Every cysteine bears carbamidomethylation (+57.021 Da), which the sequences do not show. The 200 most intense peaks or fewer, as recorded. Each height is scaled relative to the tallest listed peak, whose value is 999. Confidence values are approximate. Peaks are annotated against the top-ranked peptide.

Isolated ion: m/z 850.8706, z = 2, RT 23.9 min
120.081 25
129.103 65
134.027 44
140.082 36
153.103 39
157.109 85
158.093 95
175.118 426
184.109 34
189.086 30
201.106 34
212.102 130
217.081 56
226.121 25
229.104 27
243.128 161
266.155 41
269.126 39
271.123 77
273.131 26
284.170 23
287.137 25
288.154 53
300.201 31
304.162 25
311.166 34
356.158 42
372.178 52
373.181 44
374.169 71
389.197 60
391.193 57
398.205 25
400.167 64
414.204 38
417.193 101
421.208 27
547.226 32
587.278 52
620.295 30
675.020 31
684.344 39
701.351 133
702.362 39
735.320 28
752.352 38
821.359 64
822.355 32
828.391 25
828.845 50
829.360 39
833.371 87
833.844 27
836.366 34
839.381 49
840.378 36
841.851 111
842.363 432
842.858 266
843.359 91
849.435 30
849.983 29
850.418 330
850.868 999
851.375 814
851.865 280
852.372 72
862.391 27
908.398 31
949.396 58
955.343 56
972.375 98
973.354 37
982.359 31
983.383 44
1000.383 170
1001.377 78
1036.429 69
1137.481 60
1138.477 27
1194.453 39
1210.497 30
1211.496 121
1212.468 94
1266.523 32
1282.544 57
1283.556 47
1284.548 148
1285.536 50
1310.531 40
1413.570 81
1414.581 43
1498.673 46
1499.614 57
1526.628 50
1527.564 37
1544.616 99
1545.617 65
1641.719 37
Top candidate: no reliable match
Neutral mass: 1699.727 Da

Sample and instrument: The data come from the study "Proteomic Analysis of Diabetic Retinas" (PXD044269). The analysed material came from Mus musculus. Sample conditions: strain: C57BL/6J; material: retina; extract: global proteome (no glycan enrichment). Proteins were subjected to digestion with trypsin. The fragmentation method was HCD, and the measurements were made on LTQ Orbitrap Velos.